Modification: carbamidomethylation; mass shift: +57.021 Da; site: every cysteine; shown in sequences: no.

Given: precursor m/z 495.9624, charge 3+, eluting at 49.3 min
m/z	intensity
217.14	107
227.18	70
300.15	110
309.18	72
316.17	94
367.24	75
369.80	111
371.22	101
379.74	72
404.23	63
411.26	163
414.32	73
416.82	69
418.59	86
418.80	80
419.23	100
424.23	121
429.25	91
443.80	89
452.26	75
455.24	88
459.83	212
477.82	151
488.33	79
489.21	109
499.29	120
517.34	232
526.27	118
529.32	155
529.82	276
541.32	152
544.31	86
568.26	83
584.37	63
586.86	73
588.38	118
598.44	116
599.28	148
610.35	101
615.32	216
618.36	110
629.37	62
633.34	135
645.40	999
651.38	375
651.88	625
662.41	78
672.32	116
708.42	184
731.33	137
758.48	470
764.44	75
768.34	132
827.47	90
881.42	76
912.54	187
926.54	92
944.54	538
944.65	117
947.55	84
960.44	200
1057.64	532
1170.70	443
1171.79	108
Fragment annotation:
517.34 → y4
588.38 → y5
645.40 → y6
758.48 → y7
379.74 → y7²⁺
944.54 → y9
1057.64 → y10
529.32 → y10²⁺
1170.70 → y11
651.38 → y12²⁺
316.17 → b3
429.25 → b4
371.22 → y7-NH3²⁺
926.54 → y9-H2O
Leading candidate: AIMIIDALGALKEK
Confidence: 99%
Other candidates: -
Modifications: none
Calculated monoisotopic mass: 1484.8636 Da
Share of listed intensity explained: 41%
Cleavages seen: 8 of 13
Source protein: ATPase/kinase involved in NAD metabolism-like protein (Fjoh_1586, A5FJJ4)
Species: Flavobacterium johnsoniae
Order not fixed by the main ion series: A1-I2, D6-A7, L11-K14

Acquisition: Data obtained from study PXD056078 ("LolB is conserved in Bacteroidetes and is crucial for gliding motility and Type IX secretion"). Taxonomy: Flavobacterium johnsoniae. Protease: trypsin. What were the spectra measured on? timsTOF Pro.